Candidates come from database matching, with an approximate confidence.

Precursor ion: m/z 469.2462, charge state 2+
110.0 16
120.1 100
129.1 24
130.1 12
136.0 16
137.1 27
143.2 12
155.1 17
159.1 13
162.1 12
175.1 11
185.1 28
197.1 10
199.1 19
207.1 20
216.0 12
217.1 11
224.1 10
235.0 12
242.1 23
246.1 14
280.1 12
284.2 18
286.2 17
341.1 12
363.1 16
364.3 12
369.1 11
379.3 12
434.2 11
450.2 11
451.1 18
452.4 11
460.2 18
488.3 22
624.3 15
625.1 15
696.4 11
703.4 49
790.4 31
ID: FSSQFVSK(+8)
Probability: 0.99
Modified residues: a heavy SILAC label on K8
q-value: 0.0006
Protein match: SUN domain-containing protein 1 (SUN1, O94901)
Residues: 537-544
Order not shown by the fragments: S3-Q4
Peak annotations:
110.0 16 n/a
120.1 100 n/a
129.1 24 n/a
130.1 12 n/a
136.0 16 n/a
137.1 27 y1-H2O
143.2 12 n/a
155.1 17 y1
159.1 13 n/a
162.1 12 n/a
175.1 11 n/a
185.1 28 n/a
197.1 10 n/a
199.1 19 n/a
207.1 20 a2
216.0 12 n/a
217.1 11 n/a
224.1 10 y2-H2O
235.0 12 b2
242.1 23 y2
246.1 14 n/a
280.1 12 n/a
284.2 18 n/a
286.2 17 n/a
341.1 12 y3
363.1 16 n/a
364.3 12 n/a
369.1 11 n/a
379.3 12 n/a
434.2 11 n/a
450.2 11 b4
451.1 18 n/a
452.4 11 n/a
460.2 18 precursor-H2O²⁺
488.3 22 y4
624.3 15 n/a
625.1 15 n/a
696.4 11 b6
703.4 49 y6
790.4 31 y7

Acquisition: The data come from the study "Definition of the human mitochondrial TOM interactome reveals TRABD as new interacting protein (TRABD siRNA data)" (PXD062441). Derived from Homo sapiens. The sample: strain: HEK293 Flp-In T-REx; material: whole cell lysate; medium: SILAC DMEM high glucose with 10% dialyzed FBS; time: 72 h after siRNA transfection; silac mix: TRABD siRNA versus non-targeting siRNA. Peptides were produced with trypsin as the protease. Spectra were acquired by HCD fragmentation; the instrument was Orbitrap Ascend. MS2 resolution: low (0.5 m/z tolerance).